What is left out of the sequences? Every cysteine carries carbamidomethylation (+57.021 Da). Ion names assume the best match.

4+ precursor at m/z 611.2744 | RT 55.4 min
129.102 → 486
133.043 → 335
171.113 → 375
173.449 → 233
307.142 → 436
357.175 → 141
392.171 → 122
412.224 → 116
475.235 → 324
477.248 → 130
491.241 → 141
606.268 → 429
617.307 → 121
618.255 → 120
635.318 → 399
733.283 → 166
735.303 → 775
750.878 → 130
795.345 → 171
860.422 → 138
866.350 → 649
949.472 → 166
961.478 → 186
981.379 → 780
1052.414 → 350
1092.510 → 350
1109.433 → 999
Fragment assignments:
mz,ion
129.102,y1-H2O
133.043,imm C(cam)
307.142,y2
477.248,y4
617.307,y6-H2O
618.255,b5
635.318,y6
733.283,b6
795.345,y7
1092.510,y10
Likeliest peptide: DCKDVDECSLKPSICGTAVCK (prob. 0.90)
Mods: only the fixed ones
Precursor mass error: -0.4 ppm
Bonds covered: 7 of 20
Source protein: Vitamin K-dependent protein S (PROS1, P07225)
Neutral mass: 2441.068 Da

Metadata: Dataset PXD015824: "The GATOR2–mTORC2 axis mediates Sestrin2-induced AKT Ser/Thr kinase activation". Organism of origin: Homo sapiens. Experimental condition: strain: HepG2; material: cell lysate; extract: anti-Flag pull-down; time: 24 h after adenovirus. The peptides result from digestion with trypsin. Instrument and fragmentation method: Orbitrap Fusion, HCD.